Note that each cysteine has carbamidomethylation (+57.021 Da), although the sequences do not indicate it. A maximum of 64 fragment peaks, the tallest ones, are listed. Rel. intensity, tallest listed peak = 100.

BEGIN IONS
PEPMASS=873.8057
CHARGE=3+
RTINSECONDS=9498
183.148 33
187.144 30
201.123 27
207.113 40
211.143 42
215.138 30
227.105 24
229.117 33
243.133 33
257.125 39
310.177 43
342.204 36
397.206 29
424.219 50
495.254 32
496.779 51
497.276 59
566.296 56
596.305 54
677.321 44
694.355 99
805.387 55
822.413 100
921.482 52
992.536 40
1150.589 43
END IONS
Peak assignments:
183.148	int(PL-28)
187.144	int(IT-28)
201.123	int(LS)
207.113	a2
211.143	int(PL)
215.138	int(IT)
229.117	int(LD)
257.125	int(QQ)
310.177	y2
342.204	int(ILD)
397.206	int(PLAD)
424.219	y3
495.254	y4
566.296	y5
596.305	int(PLADAQ)
677.321	y6-17
694.355	y6
805.387	y7-17
822.413	y7
921.482	y8
First choice: AYPLADAQLSITILDLVQQAANYK
Confidence: high, 90%
Calculated mass: 2618.3956 Da
Explained intensity: 79%
Bonds covered: 7 of 23
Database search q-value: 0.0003
Neutral mass: 2618.395 Da
Stretches of unproven order: A1-L16, Y23-K24

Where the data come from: The sample material stems from Glycine max. Soybean seeds were inoculated with the rhizobacteria Rhizobium sp. SL42, Hydrogenophaga sp. SL48, or both, with or without Bradyrhizobium japonicum, and grown under optimal or 150 mM NaCl conditions. Leaf proteomes were compared between inoculated and control plants to study growth promotion and salt stress responses. Proteins were proteolysed with trypsin. Acquired on Q Exactive HF.